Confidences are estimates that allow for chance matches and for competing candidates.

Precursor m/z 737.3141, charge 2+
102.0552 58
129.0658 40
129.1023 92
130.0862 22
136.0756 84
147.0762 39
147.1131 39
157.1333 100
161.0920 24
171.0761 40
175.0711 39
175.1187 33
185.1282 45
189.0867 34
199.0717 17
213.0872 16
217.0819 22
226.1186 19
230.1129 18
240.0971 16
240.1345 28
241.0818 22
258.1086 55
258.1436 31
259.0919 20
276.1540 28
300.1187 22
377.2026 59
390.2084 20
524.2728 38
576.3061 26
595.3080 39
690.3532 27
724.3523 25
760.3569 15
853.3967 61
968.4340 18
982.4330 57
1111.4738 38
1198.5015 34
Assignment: SSTSEEEEAFTEK
Certainty: 0.99
Elemental formula: C60H92N14O29
Precursor mass error: -1.2 ppm
Share of listed intensity explained: 64%
Backbone bonds with an ion: 11 of 12
From protein: Oxidation resistance protein 1 (OXR1, Q8N573)
Organism: Homo sapiens
Observed mass: 1472.614 Da
What each peak is: 147.1131 y1 | 276.1540 y2 | 377.2026 y3 | 524.2728 y4 | 595.3080 y5 | 724.3523 y6 | 853.3967 y7 | 982.4330 y8 | 1111.4738 y9 | 1198.5015 y10 | 175.0711 b2 | 129.1023 y1-H2O | 130.0862 y1-NH3 | 258.1436 y2-H2O | 258.1086 b3-H2O | 147.0762 a2 | 161.0920 internal-ST-CO | 171.0761 internal-ST-H2O | 189.0867 internal-ST | 199.0717 internal-SE-H2O | 217.0819 internal-SE | 241.0818 internal-EE-H2O | 259.0919 internal-EE | 102.0552 Imm-E

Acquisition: Source species: Homo sapiens. Experimental condition: run type: fraction series; material: post-mortem brain tissue; clinical group: dementia; fraction: ERLIC fraction 14. The fragments were produced by HCD.